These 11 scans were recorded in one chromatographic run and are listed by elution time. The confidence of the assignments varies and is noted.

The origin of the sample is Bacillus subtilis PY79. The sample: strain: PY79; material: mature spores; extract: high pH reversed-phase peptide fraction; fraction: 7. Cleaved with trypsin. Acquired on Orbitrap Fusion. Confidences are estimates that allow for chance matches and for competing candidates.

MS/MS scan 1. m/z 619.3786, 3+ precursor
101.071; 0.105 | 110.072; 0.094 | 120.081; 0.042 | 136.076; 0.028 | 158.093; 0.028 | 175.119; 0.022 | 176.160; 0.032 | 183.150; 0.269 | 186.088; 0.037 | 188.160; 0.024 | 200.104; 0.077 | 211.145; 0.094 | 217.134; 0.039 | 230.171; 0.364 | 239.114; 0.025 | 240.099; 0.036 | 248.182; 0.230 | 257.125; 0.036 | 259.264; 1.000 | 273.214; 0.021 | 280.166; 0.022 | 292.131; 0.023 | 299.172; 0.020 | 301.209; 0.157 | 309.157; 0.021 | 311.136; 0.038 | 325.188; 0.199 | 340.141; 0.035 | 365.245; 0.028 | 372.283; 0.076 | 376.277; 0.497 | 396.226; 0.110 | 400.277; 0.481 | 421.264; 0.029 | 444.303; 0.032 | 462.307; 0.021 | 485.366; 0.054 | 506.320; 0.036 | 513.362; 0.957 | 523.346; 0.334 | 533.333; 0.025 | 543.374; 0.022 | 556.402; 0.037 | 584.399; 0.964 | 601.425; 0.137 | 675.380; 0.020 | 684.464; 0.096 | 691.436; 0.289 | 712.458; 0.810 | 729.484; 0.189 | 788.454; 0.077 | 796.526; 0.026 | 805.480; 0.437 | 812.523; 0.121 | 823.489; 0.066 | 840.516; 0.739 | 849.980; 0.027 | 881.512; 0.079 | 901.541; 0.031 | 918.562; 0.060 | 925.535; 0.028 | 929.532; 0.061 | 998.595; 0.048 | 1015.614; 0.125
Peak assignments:
- 376.277: y_1
- 523.346: y_2
- 691.436: y_4
- 805.480: y_5
- 918.562: y_6
- 1015.614: y_7
- 301.209: b_1
- 400.277: b_2
- 513.362: b_3
- 584.399: b_4
- 712.458: b_5
- 840.516: b_6
- 506.320: y_2-NH3
- 788.454: y_5-NH3
- 901.541: y_6-NH3
- 998.595: y_7-NH3
- 823.489: b_6-NH3
- 273.214: a_1
- 372.283: a_2
- 485.366: a_3
- 556.402: a_4
- 684.464: a_5
- 812.523: a_6
- 158.093: int(NA-CO)
- 183.150: int(PI-CO)
- 186.088: int(NA)
- 200.104: int(AQ)
- 211.145: int(PI)
- 257.125: int(QQ)
- 299.172: int(INA)
- 325.188: int(PIN)
- 396.226: int(PINA)
- 101.071: imm Q
- 120.081: imm F
- 230.171: intact tag
Rank 1: [TMT6plex]-AVIAQQPINAPFK[TMT6plex] with an M+1 precursor
How sure: 0.99
Not ruled out: nothing close
Monoisotopic mass: 1854.1133 Da | Stretches of unproven order: A10-P11

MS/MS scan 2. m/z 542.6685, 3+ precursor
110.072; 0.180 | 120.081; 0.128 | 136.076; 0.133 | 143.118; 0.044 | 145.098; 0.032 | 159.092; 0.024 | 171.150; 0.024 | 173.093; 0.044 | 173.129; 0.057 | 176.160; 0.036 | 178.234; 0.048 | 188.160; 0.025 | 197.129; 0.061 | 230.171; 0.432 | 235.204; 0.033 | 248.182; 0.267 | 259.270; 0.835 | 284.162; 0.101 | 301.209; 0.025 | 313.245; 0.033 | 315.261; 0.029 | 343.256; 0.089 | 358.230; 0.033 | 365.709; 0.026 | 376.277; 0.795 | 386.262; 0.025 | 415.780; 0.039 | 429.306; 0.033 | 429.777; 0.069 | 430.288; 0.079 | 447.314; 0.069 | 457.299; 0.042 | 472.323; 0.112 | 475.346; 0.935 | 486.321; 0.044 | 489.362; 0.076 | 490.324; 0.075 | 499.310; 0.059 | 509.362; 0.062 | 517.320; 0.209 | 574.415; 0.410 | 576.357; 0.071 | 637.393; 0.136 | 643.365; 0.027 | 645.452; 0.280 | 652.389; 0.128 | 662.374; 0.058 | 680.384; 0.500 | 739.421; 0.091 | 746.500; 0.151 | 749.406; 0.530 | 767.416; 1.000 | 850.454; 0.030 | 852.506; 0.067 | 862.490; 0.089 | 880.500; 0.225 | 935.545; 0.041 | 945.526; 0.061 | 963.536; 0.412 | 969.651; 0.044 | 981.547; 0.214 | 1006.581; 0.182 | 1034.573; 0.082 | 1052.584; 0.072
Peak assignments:
- 376.277: y_1
- 475.346: y_2
- 574.415: y_3
- 645.452: y_4
- 746.500: y_5
- 343.256: b_1
- 430.288: b_2
- 517.320: b_3
- 680.384: b_4
- 767.416: b_5
- 880.500: b_6
- 981.547: b_7
- 1052.584: b_8
- 499.310: b_3-H2O
- 662.374: b_4-H2O
- 749.406: b_5-H2O
- 862.490: b_6-H2O
- 963.536: b_7-H2O
- 1034.573: b_8-H2O
- 315.261: a_1
- 652.389: a_4
- 739.421: a_5
- 852.506: a_6
- 145.098: int(TA-CO)
- 173.093: int(TA)
- 136.076: imm Y
- 230.171: intact tag
Rank 1: [TMT6plex]-ISSYSLTAVVK[TMT6plex]
How sure: 0.99
Not ruled out: nothing close
Monoisotopic mass: 1624.9806 Da | Cleavage: one end was not made by the enzyme | Stretches of unproven order: none

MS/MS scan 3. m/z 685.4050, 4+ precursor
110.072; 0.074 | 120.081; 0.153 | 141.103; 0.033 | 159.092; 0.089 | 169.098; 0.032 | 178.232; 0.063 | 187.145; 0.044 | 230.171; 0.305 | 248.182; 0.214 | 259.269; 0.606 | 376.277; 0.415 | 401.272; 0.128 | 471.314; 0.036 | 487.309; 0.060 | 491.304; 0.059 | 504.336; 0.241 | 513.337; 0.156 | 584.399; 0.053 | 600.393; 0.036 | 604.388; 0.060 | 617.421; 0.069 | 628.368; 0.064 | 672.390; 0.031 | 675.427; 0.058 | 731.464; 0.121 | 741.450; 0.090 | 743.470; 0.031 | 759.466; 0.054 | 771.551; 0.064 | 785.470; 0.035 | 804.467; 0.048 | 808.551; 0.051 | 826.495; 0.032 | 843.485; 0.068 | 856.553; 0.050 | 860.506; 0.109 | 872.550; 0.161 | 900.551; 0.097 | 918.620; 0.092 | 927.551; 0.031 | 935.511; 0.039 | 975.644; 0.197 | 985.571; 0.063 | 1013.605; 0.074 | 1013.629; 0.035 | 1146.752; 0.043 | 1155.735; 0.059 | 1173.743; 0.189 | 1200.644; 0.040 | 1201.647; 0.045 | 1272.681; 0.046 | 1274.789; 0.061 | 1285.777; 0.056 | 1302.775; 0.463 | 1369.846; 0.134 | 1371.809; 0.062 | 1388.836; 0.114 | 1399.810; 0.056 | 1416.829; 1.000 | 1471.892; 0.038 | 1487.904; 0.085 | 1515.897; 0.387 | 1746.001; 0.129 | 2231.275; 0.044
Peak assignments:
- 376.277: y_1
- 504.336: y_2
- 617.421: y_3
- 731.464: y_4
- 860.506: y_5
- 771.551: b_3
- 918.620: b_4
- 975.644: b_5
- 1173.743: b_7
- 1302.775: b_8
- 1416.829: b_9
- 1515.897: b_10
- 487.309: y_2-NH3
- 600.393: y_3-NH3
- 843.485: y_5-NH3
- 1155.735: b_7-H2O
- 1399.810: b_9-NH3
- 1746.001: b_12-H2O
- 1274.789: a_8
- 1388.836: a_9
- 1487.904: a_10
- 120.081: imm F
- 230.171: intact tag
Rank 1: [TMT6plex]-K[TMT6plex]IAFGPTENVFTIENLQK[TMT6plex] with an M+2 precursor
How sure: 0.99
Not ruled out: nothing close
Monoisotopic mass: 2735.5830 Da | Stretches of unproven order: K1-A3, P6-T7, F11-I13

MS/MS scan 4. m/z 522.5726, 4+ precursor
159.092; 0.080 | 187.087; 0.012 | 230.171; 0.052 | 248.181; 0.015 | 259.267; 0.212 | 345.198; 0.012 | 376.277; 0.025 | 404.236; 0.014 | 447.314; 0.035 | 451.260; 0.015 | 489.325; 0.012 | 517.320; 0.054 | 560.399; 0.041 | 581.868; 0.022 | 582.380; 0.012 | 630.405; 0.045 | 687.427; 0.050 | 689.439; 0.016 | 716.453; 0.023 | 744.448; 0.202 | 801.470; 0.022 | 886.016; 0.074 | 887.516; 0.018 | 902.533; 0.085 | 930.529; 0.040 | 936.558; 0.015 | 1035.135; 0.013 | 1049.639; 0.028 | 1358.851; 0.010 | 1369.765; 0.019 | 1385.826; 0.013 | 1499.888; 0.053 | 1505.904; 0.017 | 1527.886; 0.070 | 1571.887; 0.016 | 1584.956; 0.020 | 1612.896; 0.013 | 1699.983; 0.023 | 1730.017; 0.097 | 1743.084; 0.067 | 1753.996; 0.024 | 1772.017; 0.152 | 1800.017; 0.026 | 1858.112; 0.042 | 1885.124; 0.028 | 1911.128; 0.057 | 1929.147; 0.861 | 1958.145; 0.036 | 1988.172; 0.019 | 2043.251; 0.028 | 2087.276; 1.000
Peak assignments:
- 376.277: y_1
- 447.314: y_2
- 560.399: y_3
- 1385.826: y_10
- 1743.084: y_11
- 345.198: b_1
- 936.558: b_4
- 1049.639: b_5
- 581.868: b_6++
- 1527.886: b_9
- 1358.851: b_8-H2O
- 1499.888: a_9
- 2087.276: p
- 230.171: intact tag
Rank 1: [TMT6plex]-DK[TMT6plex]FSLLLTEIAK[TMT6plex], carrying a sodium ion in place of a proton (+21.982 Da) at an undetermined site
How sure: 0.40
Not ruled out: nothing close

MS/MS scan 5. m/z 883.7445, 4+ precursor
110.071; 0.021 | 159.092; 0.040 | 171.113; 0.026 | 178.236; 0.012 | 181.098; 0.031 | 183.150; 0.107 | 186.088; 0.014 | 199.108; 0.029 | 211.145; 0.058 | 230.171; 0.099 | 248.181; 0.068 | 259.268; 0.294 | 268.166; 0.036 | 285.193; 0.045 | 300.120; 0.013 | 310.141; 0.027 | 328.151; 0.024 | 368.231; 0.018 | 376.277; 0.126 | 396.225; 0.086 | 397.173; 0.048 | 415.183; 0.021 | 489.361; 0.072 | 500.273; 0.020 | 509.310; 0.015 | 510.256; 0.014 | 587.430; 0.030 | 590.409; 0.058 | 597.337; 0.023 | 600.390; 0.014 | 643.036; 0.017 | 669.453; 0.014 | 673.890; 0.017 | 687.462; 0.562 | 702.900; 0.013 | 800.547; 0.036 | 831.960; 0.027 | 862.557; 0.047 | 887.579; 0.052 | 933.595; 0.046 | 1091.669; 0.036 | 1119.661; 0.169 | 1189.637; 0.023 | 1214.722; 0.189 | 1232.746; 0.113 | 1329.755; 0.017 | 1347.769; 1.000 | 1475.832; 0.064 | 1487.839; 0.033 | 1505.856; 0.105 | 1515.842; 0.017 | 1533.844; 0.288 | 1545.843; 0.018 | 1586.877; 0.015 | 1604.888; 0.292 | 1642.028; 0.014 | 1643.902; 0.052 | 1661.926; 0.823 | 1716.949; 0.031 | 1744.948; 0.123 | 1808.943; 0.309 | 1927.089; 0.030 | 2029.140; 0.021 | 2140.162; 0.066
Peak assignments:
- 376.277: y_1
- 489.361: y_2
- 590.409: y_3
- 687.462: y_4
- 800.547: y_5
- 887.579: y_6
- 1214.722: y_9
- 1927.089: y_16
- 587.430: b_1
- 862.557: b_3
- 933.595: b_4
- 1119.661: b_6
- 1232.746: b_7
- 1347.769: b_8
- 1533.844: b_9
- 1604.888: b_10
- 1808.943: b_12
- 669.453: y_4-H2O
- 1329.755: b_8-H2O
- 1515.842: b_9-H2O
- 1586.877: b_10-H2O
- 1643.902: b_11-H2O
- 1744.948: b_12-CH4SO
- 2140.162: b_16-CH4SO
- 1091.669: a_6
- 1505.856: a_9
- 171.113: int(LG)
- 181.098: int(PT-H2O)
- 183.150: int(PL-CO)
- 186.088: int(GQ)
- 199.108: int(PT)
- 211.145: int(PL)
- 268.166: int(PLG)
- 310.141: int(PTE-H2O)
- 328.151: int(PTE)
- 396.225: int(PLGQ)
- 415.183: int(GELD)
- 509.310: int(PLGQL)
- 159.092: imm W
- 230.171: intact tag
Rank 1: [TMT6plex]-K[TMT6plex]FQAGELDWAGM[Oxidation]PLGQLPTESLPTLK[TMT6plex] with an M+1 precursor
How sure: 0.98
Not ruled out: nothing close
Monoisotopic mass: 3529.9463 Da | Stretches of unproven order: F2-Q3, G5-E6, G11-M12, P13-L17, P18-E20

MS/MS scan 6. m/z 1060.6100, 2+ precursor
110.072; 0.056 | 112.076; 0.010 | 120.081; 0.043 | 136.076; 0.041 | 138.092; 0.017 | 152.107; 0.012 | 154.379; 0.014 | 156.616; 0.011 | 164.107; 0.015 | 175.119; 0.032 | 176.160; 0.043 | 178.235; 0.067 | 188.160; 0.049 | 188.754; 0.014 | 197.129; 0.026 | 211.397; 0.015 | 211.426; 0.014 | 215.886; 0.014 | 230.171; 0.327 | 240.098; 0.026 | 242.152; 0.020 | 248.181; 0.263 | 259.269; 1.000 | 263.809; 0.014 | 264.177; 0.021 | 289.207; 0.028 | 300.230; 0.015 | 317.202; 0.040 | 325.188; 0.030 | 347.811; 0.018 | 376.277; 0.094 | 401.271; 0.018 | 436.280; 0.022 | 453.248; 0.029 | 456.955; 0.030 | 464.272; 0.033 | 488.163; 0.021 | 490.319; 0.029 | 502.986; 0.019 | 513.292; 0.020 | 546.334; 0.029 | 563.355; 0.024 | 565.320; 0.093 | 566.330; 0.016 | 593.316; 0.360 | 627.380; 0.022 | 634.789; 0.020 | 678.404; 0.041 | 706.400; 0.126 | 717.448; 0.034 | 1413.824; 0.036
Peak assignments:
- 376.277: y_1
- 490.319: y_2
- 717.448: y_4
- 1413.824: y_10
- 317.202: b_1
- 464.272: b_2
- 593.316: b_3
- 706.400: b_4
- 289.207: a_1
- 436.280: a_2
- 565.320: a_3
- 678.404: a_4
- 325.188: int(PVQ)
- 453.248: int(PVQQ)
- 566.330: int(PVQQL)
- 120.081: imm F
- 230.171: intact tag
Rank 1: [TMT6plex]-SFEIPVQQLMNLNK[TMT6plex] with an M+1 precursor
How sure: 0.99
Not ruled out: nothing close
Monoisotopic mass: 2118.1913 Da | Stretches of unproven order: P5-M10, N11-L12

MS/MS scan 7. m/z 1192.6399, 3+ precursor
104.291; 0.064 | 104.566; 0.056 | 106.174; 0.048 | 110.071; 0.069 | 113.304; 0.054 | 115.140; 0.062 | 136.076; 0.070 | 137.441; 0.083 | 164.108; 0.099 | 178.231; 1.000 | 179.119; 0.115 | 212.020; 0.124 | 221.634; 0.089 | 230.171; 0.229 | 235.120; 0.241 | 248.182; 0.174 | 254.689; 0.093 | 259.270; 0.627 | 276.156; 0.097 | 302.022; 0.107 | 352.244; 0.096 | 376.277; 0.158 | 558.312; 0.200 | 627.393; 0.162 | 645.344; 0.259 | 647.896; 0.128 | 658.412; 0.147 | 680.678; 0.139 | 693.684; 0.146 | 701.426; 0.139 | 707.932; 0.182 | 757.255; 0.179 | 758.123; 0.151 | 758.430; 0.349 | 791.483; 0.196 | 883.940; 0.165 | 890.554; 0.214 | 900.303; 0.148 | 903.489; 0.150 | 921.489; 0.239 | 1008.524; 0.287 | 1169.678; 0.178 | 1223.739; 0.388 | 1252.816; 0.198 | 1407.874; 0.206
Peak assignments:
- 376.277: y_1
- 791.483: y_5
- 890.554: y_6
- 1223.739: y_9
- 647.896: y_10++
- 1407.874: y_11
- 558.312: b_4
- 645.344: b_5
- 758.430: b_6
- 921.489: b_7
- 1008.524: b_8
- 903.489: b_7-H2O
- 110.071: imm H
- 136.076: imm Y
- 230.171: intact tag
Rank 1: [TMT6plex]-EAGASLYSLQEM[Oxidation]YQGFFLAPHVVSQSLK[TMT6plex] with an M+1 precursor
How sure: 0.85
Not ruled out: nothing close
Monoisotopic mass: 3573.8583 Da | Stretches of unproven order: E1-A4, L9-F17, P20-V22, S24-L27

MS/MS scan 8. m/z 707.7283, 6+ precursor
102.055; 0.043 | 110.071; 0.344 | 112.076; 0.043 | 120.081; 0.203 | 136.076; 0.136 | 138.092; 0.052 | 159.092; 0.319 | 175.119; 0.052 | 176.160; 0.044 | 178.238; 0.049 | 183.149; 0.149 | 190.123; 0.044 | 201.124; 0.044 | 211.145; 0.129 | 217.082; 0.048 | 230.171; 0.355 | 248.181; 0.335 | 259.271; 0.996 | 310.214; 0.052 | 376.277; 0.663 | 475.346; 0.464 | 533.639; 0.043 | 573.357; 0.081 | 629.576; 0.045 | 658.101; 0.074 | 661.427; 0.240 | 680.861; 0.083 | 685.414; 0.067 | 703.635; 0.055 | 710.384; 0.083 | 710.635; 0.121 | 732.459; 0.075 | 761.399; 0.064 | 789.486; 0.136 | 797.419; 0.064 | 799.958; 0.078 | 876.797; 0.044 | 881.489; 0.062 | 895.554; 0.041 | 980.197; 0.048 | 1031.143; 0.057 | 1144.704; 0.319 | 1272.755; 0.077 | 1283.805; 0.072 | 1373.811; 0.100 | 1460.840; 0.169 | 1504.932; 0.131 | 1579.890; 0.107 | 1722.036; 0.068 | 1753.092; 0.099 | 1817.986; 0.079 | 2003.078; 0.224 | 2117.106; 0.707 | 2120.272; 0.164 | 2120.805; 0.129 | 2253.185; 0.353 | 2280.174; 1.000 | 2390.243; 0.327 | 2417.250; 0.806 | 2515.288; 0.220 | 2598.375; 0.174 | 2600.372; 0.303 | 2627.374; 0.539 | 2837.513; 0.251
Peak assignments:
- 376.277: y_1
- 475.346: y_2
- 661.427: y_3
- 732.459: y_4
- 789.486: y_5
- 1144.704: b_6
- 1272.755: b_7
- 1373.811: b_8
- 1460.840: b_9
- 1817.986: b_12
- 2003.078: b_14
- 2117.106: b_15
- 2280.174: b_16
- 2417.250: b_17
- 2627.374: b_19
- 2837.513: b_21
- 1579.890: b_10-H2O
- 183.149: int(PL-CO)
- 201.124: int(IS)
- 211.145: int(PL)
- 217.082: int(SE)
- 310.214: int(PIV)
- 102.055: imm E
- 110.071: imm H
- 136.076: imm Y
- 159.092: imm W
- 230.171: intact tag
Rank 1: [TMT6plex]-SK[TMT6plex]EIIDQTSHYGANNYHPLPIVISEALGAWVK[TMT6plex] with an M+3 precursor
How sure: 0.98
Not ruled out: nothing close
Monoisotopic mass: 4237.3144 Da | Stretches of unproven order: S1-D6, H10-G12, A13-N14, P18-L19, P20-I21, V22-L27

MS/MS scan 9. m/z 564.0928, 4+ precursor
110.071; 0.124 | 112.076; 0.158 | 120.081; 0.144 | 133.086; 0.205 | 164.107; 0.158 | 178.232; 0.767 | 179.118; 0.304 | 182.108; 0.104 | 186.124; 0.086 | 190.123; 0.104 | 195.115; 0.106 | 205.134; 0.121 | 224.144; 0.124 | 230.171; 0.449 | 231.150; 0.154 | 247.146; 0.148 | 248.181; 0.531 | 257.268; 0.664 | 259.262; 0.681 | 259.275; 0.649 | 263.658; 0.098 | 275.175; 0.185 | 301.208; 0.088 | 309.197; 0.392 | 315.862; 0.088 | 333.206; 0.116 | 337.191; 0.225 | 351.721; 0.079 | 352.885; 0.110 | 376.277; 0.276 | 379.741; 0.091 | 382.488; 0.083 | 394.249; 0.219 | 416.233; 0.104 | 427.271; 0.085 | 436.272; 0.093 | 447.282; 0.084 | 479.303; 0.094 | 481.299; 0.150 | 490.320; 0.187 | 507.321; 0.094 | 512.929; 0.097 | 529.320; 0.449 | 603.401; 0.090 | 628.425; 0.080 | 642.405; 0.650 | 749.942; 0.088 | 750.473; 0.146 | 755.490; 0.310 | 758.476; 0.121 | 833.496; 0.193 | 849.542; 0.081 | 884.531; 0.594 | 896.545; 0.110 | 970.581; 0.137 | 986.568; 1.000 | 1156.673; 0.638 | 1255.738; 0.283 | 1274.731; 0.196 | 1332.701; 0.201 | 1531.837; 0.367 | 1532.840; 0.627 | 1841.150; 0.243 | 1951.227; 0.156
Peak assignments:
- 758.476: y_4
- 379.741: y_4++
- 986.568: y_6
- 1156.673: y_8
- 1255.738: y_9
- 301.208: b_1
- 529.320: b_3
- 642.405: b_4
- 755.490: b_5
- 884.531: b_6
- 230.171: intact tag
Rank 1: [TMT6plex]-AVELLELVGIPMPEK[TMT6plex]R with an M+1 precursor
How sure: 0.99
Not ruled out: nothing close
Monoisotopic mass: 2251.3380 Da | Stretches of unproven order: V2-E3, G9-I10, P11-M12, P13-R16

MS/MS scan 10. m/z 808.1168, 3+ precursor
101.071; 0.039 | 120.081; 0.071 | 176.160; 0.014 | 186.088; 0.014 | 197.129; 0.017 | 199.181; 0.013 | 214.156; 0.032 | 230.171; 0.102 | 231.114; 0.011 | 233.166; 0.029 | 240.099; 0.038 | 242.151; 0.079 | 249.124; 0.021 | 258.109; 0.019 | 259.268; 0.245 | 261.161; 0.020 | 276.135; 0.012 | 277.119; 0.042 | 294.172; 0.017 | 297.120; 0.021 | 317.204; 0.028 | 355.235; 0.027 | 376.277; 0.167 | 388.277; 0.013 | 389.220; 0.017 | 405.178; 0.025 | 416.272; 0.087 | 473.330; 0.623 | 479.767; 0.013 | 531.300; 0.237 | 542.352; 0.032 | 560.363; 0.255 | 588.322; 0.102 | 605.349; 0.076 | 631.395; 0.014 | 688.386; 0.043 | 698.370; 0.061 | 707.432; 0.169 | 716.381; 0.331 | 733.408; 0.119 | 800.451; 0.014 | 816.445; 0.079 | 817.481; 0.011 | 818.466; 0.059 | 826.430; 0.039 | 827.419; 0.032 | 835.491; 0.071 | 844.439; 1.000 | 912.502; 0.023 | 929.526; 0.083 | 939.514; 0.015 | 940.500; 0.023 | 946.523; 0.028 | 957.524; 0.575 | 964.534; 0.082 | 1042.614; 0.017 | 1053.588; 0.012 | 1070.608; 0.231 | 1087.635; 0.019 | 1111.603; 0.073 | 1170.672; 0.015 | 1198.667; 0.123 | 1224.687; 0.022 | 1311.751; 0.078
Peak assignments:
- 376.277: y_1
- 473.330: y_2
- 560.363: y_3
- 707.432: y_4
- 835.491: y_5
- 964.534: y_6
- 1111.603: y_7
- 1224.687: y_8
- 946.523: y_14++
- 1053.588: y_16++
- 317.204: b_1
- 416.272: b_2
- 531.300: b_3
- 588.322: b_4
- 716.381: b_5
- 844.439: b_6
- 957.524: b_7
- 1070.608: b_8
- 1198.667: b_9
- 1311.751: b_10
- 542.352: y_3-H2O
- 817.481: y_5-H2O
- 818.466: y_5-NH3
- 698.370: b_5-H2O
- 826.430: b_6-H2O
- 827.419: b_6-NH3
- 939.514: b_7-H2O
- 940.500: b_7-NH3
- 388.277: a_2
- 688.386: a_5
- 816.445: a_6
- 929.526: a_7
- 1042.614: a_8
- 1170.672: a_9
- 186.088: int(GQ)
- 214.156: int(QI-CO)
- 233.166: int(LF-CO)
- 240.099: int(EQ-H2O)
- 242.151: int(QI)
- 249.124: int(FE-CO)
- 258.109: int(EQ)
- 261.161: int(LF)
- 276.135: int(QF)
- 277.119: int(FE)
- 355.235: int(QII)
- 389.220: int(QLF)
- 405.178: int(FEQ)
- 101.071: imm Q
- 120.081: imm F
- 230.171: intact tag
Rank 1: [TMT6plex]-SVN[Deamidated]GQQIIQLFEQFSPK[TMT6plex]
How sure: 0.99
Not ruled out: nothing close
Monoisotopic mass: 2421.3310 Da | Stretches of unproven order: none

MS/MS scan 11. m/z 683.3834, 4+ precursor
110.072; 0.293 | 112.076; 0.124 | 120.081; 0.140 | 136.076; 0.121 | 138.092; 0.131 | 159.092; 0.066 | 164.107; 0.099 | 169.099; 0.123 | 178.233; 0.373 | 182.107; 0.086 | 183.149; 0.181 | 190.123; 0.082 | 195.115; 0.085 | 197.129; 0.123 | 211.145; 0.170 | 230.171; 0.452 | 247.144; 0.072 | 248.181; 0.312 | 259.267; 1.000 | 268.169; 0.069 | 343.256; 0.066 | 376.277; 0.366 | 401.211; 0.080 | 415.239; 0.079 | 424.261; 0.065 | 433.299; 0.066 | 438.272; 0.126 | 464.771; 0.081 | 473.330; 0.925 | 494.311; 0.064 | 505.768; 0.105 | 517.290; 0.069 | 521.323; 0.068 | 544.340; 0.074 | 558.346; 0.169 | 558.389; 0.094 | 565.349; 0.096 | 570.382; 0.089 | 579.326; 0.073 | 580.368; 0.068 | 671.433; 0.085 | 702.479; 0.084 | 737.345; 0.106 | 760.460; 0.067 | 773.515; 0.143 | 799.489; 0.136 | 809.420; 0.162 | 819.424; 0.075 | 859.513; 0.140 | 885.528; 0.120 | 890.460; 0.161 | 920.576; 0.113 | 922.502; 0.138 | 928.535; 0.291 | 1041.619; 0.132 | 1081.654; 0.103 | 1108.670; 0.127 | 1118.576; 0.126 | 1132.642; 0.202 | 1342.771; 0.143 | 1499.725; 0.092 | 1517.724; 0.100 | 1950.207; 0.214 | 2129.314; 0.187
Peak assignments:
- 579.326: y_5
- 809.420: y_7
- 922.502: y_8
- 1132.642: y_10
- 1342.771: y_12
- 819.424: b_5
- 890.460: b_6
- 1118.576: b_8
- 120.081: imm F
- 159.092: imm W
- 230.171: intact tag
Rank 1: [TMT6plex]-WTSQSALDLGVPLPIITESVFAR with an M+1 precursor
How sure: 0.90
Not ruled out: nothing close
Monoisotopic mass: 2728.5003 Da | Stretches of unproven order: W1-S5, L7-D8, L9-V11, P12-L13, P14-I15, T17-E18, S19-R23